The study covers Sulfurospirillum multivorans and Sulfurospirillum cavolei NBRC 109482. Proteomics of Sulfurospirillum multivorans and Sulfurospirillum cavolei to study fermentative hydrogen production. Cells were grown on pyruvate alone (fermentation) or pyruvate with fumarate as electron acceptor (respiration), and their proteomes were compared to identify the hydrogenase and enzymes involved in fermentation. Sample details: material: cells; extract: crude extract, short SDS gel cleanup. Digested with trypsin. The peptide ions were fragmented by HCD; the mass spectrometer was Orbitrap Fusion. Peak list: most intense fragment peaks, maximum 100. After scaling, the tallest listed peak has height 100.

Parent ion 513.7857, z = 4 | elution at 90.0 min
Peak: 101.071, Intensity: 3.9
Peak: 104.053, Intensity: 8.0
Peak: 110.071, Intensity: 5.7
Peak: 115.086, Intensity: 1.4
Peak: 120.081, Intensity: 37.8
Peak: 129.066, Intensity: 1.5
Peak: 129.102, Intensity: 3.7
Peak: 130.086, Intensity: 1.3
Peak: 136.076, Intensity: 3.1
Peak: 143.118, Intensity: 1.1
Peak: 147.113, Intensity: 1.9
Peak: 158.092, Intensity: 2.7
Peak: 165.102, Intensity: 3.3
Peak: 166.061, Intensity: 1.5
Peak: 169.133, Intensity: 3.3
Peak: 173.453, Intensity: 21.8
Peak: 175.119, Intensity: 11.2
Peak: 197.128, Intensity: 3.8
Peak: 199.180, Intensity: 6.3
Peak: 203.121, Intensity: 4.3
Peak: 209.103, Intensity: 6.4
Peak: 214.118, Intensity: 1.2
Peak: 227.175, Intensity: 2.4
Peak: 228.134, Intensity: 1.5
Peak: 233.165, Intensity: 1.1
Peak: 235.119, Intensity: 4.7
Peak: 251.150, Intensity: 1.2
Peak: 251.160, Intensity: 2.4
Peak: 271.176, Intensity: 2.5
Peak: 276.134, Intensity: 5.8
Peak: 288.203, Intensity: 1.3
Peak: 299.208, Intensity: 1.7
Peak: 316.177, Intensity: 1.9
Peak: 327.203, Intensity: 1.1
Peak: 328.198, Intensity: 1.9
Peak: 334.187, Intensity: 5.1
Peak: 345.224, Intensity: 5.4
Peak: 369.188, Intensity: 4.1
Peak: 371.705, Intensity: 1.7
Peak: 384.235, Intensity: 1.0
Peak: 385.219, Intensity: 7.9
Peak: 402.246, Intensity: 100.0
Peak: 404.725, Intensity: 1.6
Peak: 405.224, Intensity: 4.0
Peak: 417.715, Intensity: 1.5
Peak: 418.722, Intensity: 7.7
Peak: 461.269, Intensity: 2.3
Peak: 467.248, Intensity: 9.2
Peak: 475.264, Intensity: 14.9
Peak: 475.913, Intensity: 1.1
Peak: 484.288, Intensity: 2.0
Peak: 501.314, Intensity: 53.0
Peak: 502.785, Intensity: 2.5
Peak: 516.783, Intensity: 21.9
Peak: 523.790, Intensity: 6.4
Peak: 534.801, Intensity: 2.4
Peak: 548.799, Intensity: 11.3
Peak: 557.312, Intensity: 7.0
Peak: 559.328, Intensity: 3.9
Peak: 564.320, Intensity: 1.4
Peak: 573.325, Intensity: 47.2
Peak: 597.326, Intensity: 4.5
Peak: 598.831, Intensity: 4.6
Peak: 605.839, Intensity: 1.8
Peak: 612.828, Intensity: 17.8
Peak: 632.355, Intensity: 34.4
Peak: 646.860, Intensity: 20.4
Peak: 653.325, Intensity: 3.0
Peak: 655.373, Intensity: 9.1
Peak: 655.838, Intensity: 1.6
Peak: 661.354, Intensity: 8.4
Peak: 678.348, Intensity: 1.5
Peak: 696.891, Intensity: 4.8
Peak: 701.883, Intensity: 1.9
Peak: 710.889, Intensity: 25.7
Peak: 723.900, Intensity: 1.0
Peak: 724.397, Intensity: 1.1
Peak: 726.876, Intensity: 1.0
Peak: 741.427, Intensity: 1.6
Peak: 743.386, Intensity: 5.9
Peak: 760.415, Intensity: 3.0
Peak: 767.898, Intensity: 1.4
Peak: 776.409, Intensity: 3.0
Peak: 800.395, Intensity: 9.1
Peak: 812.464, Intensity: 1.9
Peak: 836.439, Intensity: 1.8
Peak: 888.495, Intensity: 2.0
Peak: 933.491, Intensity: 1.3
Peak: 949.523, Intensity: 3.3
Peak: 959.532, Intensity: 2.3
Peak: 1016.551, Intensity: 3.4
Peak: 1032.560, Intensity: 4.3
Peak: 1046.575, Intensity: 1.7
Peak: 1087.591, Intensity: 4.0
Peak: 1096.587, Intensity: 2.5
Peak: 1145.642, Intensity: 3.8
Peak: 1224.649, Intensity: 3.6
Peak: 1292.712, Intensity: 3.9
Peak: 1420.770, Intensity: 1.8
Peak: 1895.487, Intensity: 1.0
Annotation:
402.246: y4
501.314: y5
573.325: b11^2
120.081: F immonium
632.355: y6
710.889: b13^2
516.783: b10^2
646.860: b12^2
175.119: y1
467.248: b9^2
104.053: M immonium
385.219: y4-NH3
209.103: int. HA
743.386: y7-NH3
276.134: int. FQ
110.071: H immonium
345.224: y3
334.187: b3
235.119: int. PH
1032.560: b10
405.224: b4
101.071: Q immonium
1292.712: b12
1145.642: b11
197.128: b2
169.133: a2
760.415: y7
776.409: b14^2
158.092: y1-NH3
271.176: y2-NH3
251.160: y5^2
484.288: y5-NH3
316.177: b3-H2O
701.883: b13-H2O^2
328.198: y3-NH3
1420.770: b13
129.066: int. AG
228.134: int. GGL
767.898: b14-NH3^2
564.320: b11-H2O^2
933.491: b9
288.203: y2
214.118: int. VGG
327.203: int. VGGL
384.235: y4-H2O
Best match: VPHAGSIRDVIFQMVGGLR [0.99]
Chemical formula: C91H150N28O24S; Mass error: +1.9 ppm; Share of listed intensity explained: 68%; Bonds covered: 13 of 18; Protein's organism: Sulfurospirillum multivorans; Residues the ladder does not order: V1-P2, G5-D9